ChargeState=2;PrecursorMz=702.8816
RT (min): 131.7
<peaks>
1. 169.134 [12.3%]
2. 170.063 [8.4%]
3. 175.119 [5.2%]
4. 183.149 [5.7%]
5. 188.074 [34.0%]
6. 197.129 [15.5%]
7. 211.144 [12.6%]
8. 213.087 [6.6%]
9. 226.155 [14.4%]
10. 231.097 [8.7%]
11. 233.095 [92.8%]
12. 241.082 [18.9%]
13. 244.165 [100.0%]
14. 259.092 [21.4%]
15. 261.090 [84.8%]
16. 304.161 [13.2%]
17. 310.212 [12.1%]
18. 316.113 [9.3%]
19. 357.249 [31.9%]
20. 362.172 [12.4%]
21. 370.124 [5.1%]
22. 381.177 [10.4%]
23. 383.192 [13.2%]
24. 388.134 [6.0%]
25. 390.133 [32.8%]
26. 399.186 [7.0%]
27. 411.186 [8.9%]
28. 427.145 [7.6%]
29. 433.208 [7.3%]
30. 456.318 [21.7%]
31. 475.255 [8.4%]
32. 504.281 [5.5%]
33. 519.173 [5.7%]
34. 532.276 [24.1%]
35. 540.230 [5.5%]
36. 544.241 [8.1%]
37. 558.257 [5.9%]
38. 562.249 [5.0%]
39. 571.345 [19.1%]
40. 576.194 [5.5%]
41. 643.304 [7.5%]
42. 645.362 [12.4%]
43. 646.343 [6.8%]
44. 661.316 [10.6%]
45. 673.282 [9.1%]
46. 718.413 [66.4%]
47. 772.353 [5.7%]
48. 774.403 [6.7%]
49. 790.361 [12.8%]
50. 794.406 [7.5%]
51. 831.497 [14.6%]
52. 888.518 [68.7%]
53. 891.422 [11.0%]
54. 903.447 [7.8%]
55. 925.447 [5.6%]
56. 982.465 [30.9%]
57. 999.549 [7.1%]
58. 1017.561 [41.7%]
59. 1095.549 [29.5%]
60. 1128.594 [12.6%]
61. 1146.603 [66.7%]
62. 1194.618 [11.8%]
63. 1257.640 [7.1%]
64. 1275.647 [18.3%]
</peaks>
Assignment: IPVIGMYVIDER
Chance of being right: 90%
Modified residues: none
Chemical formula: C64H105N15O18S
Theoretical neutral mass: 1403.7483 Da
Share of listed intensity explained: 14%
Cleavages seen: 9 of 11
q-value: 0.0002
Source protein: UspA domain-containing protein (aq_1024, O67136)
Protein positions: 32-43
Species: Aquifex aeolicus
Residues the ladder does not order: Y7-V8, I9-D10
Peaks accounted for:
175.119 → y1
183.149 → a2
211.144 → b2
304.161 → y2
310.212 → b3
532.276 → y4
646.343 → y11²⁺
794.406 → y6
925.447 → y7
982.465 → y8
1095.549 → y9
1194.618 → y10

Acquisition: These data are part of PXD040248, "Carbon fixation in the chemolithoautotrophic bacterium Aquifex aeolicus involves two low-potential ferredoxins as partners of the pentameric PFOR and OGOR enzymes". Sampled organism(s): Aquifex aeolicus. Experimental condition: strain: VF5; material: cells; medium: SME mineral medium with thiosulfate under H2/CO2; time: late exponential phase; extract: total protein extract (5% SDS), S-Trap digestion. Protein cleavage by trypsin. Spectra from Q Exactive, fragmentation method HCD.